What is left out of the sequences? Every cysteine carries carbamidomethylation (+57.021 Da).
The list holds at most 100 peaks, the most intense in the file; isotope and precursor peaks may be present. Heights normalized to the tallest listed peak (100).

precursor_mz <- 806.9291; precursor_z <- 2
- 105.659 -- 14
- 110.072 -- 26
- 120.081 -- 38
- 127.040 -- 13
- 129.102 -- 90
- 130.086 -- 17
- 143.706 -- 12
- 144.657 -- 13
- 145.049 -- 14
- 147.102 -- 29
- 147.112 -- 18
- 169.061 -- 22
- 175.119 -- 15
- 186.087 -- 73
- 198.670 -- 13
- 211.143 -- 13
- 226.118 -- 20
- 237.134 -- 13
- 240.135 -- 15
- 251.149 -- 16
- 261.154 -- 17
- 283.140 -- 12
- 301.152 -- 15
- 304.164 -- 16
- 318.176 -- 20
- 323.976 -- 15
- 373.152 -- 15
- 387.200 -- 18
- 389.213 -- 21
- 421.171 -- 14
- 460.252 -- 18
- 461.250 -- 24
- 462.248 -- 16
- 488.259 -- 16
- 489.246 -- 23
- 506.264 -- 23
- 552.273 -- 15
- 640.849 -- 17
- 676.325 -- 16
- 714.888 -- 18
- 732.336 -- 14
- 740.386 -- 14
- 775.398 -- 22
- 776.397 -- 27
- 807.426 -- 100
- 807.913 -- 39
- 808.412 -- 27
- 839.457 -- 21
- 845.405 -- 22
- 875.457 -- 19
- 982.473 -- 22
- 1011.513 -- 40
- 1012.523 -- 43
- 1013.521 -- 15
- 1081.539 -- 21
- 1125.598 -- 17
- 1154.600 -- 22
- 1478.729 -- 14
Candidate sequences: {"GQFGVIHVVTDAAGNK": "99%"}
Molecular formula: C71H113N21O22; Calculated monoisotopic mass: 1611.8369 Da; Mass error: +4.2 ppm; Protein: Uncharacterized protein (CHLRE_01g009500v5, A0A2K3E5B6)
Peak annotations: 147.112 y1 | 261.154 y2 | 318.176 y3 | 389.213 y4 | 460.252 y5 | 676.325 y7 | 775.398 y8 | 1011.513 y10 | 506.264 y10++ | 640.849 y13++ | 186.087 b2 | 489.246 b5 | 129.102 y1-H2O | 130.086 y1-NH3 | 301.152 y3-NH3 | 169.061 b2-NH3 | 373.152 b4-NH3 | 461.250 a5 | 304.164 internal FGV | 110.072 imm H | 120.081 imm F | 1012.523 y10 isotope | 1013.521 y10 2nd isotope

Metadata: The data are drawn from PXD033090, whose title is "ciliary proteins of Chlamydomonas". The analysed material came from Chlamydomonas reinhardtii. Recorded for this sample: strain: 21gr (CC-1690, mt+); genotype: wild type; material: cilia. Peptides were produced with trypsin as the protease. Fragmentation by HCD; spectra measured on Q Exactive HF.